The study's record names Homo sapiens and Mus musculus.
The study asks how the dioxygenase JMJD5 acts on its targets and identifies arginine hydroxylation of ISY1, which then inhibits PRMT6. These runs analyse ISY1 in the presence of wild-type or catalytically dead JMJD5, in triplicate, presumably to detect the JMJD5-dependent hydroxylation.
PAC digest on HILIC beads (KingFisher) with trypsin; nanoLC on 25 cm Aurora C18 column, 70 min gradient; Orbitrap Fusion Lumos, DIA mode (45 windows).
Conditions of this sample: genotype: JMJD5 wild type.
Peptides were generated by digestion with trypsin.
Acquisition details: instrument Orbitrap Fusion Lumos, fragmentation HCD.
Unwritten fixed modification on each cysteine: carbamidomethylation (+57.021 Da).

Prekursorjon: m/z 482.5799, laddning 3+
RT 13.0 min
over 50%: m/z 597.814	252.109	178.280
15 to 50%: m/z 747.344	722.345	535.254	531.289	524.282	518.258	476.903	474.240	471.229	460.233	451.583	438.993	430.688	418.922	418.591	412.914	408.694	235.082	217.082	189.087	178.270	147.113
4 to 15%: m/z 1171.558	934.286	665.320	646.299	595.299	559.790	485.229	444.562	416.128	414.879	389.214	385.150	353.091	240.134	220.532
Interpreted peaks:
  147.113 y1
  235.082 b2-17
  252.109 b2
  389.214 y4
  408.694 b7^2+
  444.562 y13^3+
  476.903 p-17^3+
  485.229 b9-17^2+
  524.282 y11^2+
  531.289 y6
  597.814 y12^2+
  1171.558 b12
Best hit: NHFSRSSVAAGGQK 99%
Modified residues: none
Monoisotopic mass: 1444.7171 Da
Mass error: +0.5 ppm
Bonds covered: 8 of 13
Residues the ladder does not order: S4-S7